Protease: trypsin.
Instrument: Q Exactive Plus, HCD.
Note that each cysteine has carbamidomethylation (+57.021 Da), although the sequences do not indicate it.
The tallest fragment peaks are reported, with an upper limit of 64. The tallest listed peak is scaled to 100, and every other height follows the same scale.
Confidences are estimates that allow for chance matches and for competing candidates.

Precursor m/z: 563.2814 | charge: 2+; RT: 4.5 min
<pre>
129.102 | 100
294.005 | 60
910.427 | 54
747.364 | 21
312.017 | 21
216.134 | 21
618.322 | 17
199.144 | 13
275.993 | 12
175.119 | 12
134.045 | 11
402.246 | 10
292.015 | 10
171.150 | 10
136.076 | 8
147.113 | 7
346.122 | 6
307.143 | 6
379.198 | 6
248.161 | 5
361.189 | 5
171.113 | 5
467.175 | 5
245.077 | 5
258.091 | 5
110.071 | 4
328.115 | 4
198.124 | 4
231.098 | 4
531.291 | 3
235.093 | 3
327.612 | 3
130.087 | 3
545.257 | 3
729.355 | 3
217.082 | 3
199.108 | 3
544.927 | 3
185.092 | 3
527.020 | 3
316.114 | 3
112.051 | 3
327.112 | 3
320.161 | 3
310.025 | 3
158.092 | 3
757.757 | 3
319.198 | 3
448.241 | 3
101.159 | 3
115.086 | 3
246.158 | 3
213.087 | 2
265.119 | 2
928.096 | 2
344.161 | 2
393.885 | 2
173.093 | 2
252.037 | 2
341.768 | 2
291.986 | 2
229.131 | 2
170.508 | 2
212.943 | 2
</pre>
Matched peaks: none made
Matches: unknown